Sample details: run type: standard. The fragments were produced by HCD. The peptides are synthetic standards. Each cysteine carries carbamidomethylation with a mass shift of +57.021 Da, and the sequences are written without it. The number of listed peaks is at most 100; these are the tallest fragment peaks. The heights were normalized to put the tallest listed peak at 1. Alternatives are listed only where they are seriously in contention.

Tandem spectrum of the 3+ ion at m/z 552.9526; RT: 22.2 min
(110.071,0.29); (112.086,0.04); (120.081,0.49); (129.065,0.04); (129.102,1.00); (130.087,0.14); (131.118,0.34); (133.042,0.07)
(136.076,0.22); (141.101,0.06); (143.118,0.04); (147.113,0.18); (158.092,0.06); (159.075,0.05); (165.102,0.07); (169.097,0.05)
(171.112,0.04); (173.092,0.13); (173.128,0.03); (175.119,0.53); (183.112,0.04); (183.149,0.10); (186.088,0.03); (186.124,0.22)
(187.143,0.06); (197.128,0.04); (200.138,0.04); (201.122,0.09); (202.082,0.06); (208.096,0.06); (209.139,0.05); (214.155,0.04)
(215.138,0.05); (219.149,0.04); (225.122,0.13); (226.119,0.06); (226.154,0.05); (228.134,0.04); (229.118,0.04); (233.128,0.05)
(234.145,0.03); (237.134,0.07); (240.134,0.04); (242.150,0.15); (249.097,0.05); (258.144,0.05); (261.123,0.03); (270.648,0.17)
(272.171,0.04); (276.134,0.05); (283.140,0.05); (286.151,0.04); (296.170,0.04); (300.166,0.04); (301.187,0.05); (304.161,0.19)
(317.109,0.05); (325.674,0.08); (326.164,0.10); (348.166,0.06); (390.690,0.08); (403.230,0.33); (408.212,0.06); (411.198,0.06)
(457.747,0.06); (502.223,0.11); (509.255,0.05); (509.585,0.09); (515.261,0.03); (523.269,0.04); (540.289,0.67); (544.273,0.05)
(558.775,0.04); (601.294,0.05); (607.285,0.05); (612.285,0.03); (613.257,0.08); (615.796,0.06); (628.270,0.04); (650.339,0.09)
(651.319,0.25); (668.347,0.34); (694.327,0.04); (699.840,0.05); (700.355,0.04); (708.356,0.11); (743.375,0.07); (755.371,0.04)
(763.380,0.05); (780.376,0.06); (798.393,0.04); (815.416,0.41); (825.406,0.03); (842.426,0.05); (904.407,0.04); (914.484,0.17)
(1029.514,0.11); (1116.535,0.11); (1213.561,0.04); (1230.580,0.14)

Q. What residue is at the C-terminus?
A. R = arginine.

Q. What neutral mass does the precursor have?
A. 1655.836 Da, the result of (m/z minus 1.00728) times 3.

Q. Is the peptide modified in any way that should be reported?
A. No.

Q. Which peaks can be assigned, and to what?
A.
175.119 y1 +R
304.161 y2 +E
403.230 y3 +V
540.289 y4 +H
270.648 y4++
668.347 y5 +Q
815.416 y6 +F
408.212 y6++
914.484 y7 +V
457.747 y7++
1029.514 y8 +D
515.261 y8++
1116.535 y9 +S
558.775 y9++
1230.580 y10 +N
615.796 y10++
708.356 y12++ +GK
242.150 b2 +LQ
743.375 b7
158.092 y1-NH3
286.151 y2-H2O
650.339 y5-H2O
651.319 y5-NH3
325.674 y5-H2O++
326.164 y5-NH3++
798.393 y6-NH3
1213.561 y10-NH3
607.285 y10-NH3++
699.840 y12-NH3++
763.380 y13-H2O++
225.122 b2-NH3
825.406 b8-NH3
214.155 a2
186.088 internal QG
186.124 internal GK
201.122 internal VE-CO
202.082 internal NS
209.139 internal HV-CO
229.118 internal VE
237.134 internal HV
276.134 internal FQ
300.166 internal GKN
317.109 internal NSD
110.071 imm(H)
112.086 imm(R-NH3)
120.081 imm(F)

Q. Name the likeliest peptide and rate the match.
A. LQGKNSDVFQHVER
Match confidence: secure
Other contenders: none close

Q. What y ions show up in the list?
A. y1, y2, y3, y4, y5, y6, y7, y8, y9, y10 and y12.